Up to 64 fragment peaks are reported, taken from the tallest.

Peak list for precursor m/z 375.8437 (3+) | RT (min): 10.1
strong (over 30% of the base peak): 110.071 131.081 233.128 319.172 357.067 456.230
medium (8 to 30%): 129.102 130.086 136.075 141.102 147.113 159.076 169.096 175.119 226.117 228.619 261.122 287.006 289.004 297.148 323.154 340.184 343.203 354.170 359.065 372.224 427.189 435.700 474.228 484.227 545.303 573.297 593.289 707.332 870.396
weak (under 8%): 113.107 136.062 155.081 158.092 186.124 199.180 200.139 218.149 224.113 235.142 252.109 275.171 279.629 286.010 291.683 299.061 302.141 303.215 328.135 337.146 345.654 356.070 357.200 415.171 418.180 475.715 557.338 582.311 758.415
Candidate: SAPYNHHGSR, firm, 99%
Modifications: none
Calculated mass: 1124.5112 Da
Precursor mass error: -1.7 ppm
Share of listed intensity explained: 60%
Source protein: Cleavage and polyadenylation specificity factor subunit 7 (CPSF7, Q8N684)
Location: 314-323
Residues the ladder does not order: S1-A2, G8-S9
Peaks accounted for:
mz,ion
131.081,a2
110.071,immonium H
456.230,y4
319.172,y3
233.128,PY-CO internal
159.076,b2
435.700,y7++
484.227,y8++
707.332,y6
323.154,y8+++
228.619,y4++
136.075,immonium Y
175.119,y1
297.148,y5++
354.170,y6++
593.289,y5
427.189,y7-NH3++
261.122,PY internal
169.096,AP internal
870.396,y7
141.102,AP-CO internal
345.654,y6-NH3++
252.109,NH internal
224.113,NH-CO internal
475.715,y8-NH3++
302.141,y3-NH3
158.092,y1-NH3
415.171,YNH internal

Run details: The biological material was derived from Homo sapiens. Sample details: run type: fraction series; strain: MHCC97H; material: cells; health: hepatocellular carcinoma; method: Q Exactive, data-dependent LC-MS/MS. Fragmentation was carried out by HCD.